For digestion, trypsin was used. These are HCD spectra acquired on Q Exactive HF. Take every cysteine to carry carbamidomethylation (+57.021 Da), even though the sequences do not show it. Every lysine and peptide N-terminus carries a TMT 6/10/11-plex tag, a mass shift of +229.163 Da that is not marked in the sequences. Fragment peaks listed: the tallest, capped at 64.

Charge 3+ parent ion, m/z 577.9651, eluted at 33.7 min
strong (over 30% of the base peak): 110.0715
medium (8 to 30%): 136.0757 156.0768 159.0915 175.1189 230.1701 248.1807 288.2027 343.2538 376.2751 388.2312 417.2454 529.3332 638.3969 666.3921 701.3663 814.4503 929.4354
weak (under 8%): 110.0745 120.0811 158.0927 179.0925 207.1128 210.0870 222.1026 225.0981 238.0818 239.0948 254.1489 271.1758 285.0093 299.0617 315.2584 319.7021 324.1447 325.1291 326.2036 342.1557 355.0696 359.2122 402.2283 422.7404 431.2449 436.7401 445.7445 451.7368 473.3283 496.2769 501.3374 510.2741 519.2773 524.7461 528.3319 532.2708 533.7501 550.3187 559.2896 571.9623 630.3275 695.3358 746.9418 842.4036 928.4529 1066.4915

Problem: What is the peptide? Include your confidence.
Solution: IWHHSFYN[+0.9840]ELR
Conf.: confident

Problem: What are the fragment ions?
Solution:
Imm-H: 110.07
Imm-F: 120.08
Imm-Y: 136.08
y1-NH3+: 158.09
Imm-W: 159.09
y1+: 175.12
internal-HS: 225.10
whole tag: 230.17
y2-NH3+: 271.18
y2+: 288.20
a1+: 315.26
internal-WH: 324.14
b1+: 343.25
b4++: 402.23
y3+: 417.25
b5-H2O++: 436.74
b5++: 445.74
a2+: 501.34
b6-H2O++: 510.27
b6++: 519.28
y8-H2O++: 524.75
b2+: 529.33
y4+: 532.27
y8++: 533.75
precursor-H2O+++: 571.96
a3+: 638.40
b3+: 666.39
y5+: 695.34
y6+: 842.40
y7+: 929.44
y8+: 1066.49